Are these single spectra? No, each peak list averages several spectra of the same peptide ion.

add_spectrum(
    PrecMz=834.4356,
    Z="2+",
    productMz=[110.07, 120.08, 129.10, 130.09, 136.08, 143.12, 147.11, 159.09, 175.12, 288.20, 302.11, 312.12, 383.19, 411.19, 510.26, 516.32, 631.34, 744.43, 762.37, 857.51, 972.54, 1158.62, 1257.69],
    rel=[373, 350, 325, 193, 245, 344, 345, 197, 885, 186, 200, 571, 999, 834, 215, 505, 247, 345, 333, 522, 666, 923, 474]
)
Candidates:
- E[Glu->pyro-Glu]EAVVWDILDEVIR (prob. 99%)
Modified residues: cyclisation to pyroglutamate on E1
Chemical formula: C76H118N18O24
Theoretical neutral mass: 1666.8566 Da
Explained intensity: 76%
Order not fixed by the main ion series: E1-A3, E11-V12
Ions assigned:
159.09: imm. W
175.12: y1
288.20: y2
302.11: int. WD
312.12: b3
383.19: a4
411.19: b4
510.26: b5
516.32: y4
631.34: y5
744.43: y6
857.51: y7
972.54: y8
1158.62: y9
1257.69: y10

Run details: The sample derives from Escherichia coli. Method used for fragmentation: HCD.